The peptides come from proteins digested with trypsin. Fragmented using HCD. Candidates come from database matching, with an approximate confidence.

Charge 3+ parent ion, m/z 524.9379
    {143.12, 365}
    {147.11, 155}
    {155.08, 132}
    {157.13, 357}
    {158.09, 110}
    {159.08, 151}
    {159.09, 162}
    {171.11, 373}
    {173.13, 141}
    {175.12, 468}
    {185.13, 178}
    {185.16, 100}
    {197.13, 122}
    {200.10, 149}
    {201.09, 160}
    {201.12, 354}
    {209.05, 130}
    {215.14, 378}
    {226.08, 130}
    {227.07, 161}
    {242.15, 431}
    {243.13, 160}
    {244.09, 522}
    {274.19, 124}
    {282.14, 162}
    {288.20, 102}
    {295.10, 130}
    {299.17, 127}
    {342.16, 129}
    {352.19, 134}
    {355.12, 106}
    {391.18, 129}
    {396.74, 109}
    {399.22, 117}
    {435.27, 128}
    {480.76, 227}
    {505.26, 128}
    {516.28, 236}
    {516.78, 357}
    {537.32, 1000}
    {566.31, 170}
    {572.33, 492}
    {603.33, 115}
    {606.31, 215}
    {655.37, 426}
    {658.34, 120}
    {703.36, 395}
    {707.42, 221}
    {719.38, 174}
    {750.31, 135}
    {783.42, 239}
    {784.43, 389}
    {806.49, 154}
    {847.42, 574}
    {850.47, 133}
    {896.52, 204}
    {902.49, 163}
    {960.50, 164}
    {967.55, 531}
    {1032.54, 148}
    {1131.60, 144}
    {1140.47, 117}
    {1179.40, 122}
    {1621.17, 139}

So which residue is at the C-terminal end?
Arginine [R].

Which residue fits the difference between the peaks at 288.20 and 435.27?
Delta = 147.07; match: phenylalanine (F) (residue mass 147.07).

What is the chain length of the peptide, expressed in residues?
Length: 13 residues.

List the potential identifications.
DQQAVAIQM(ox)HFLR
Confidence in the match: 99%

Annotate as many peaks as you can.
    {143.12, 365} [unassigned]
    {147.11, 155} [unassigned]
    {155.08, 132} [unassigned]
    {157.13, 357} [unassigned]
    {158.09, 110} [y1-NH3]
    {159.08, 151} [unassigned]
    {159.09, 162} [unassigned]
    {171.11, 373} [unassigned]
    {173.13, 141} [unassigned]
    {175.12, 468} [y1]
    {185.13, 178} [unassigned]
    {185.16, 100} [unassigned]
    {197.13, 122} [unassigned]
    {200.10, 149} [unassigned]
    {201.09, 160} [unassigned]
    {201.12, 354} [unassigned]
    {209.05, 130} [unassigned]
    {215.14, 378} [unassigned]
    {226.08, 130} [b2-H2O]
    {227.07, 161} [b2-NH3]
    {242.15, 431} [int(AVA)]
    {243.13, 160} [unassigned]
    {244.09, 522} [b2]
    {274.19, 124} [unassigned]
    {282.14, 162} [unassigned]
    {288.20, 102} [y2]
    {295.10, 130} [unassigned]
    {299.17, 127} [int(QAV)]
    {342.16, 129} [unassigned]
    {352.19, 134} [unassigned]
    {355.12, 106} [b3-NH3]
    {391.18, 129} [unassigned]
    {396.74, 109} [unassigned]
    {399.22, 117} [unassigned]
    {435.27, 128} [y3]
    {480.76, 227} [y7++]
    {505.26, 128} [unassigned]
    {516.28, 236} [y8++]
    {516.78, 357} [unassigned]
    {537.32, 1000} [unassigned]
    {566.31, 170} [unassigned]
    {572.33, 492} [y4]
    {603.33, 115} [unassigned]
    {606.31, 215} [unassigned]
    {655.37, 426} [y5-CH4SO]
    {658.34, 120} [unassigned]
    {703.36, 395} [unassigned]
    {707.42, 221} [unassigned]
    {719.38, 174} [y5]
    {750.31, 135} [unassigned]
    {783.42, 239} [y6-CH4SO]
    {784.43, 389} [unassigned]
    {806.49, 154} [unassigned]
    {847.42, 574} [y6]
    {850.47, 133} [unassigned]
    {896.52, 204} [unassigned]
    {902.49, 163} [unassigned]
    {960.50, 164} [y7]
    {967.55, 531} [y8-CH4SO]
    {1032.54, 148} [unassigned]
    {1131.60, 144} [unassigned]
    {1140.47, 117} [unassigned]
    {1179.40, 122} [unassigned]
    {1621.17, 139} [unassigned]

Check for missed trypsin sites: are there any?
Missed cleavages: none.

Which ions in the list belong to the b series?
b2.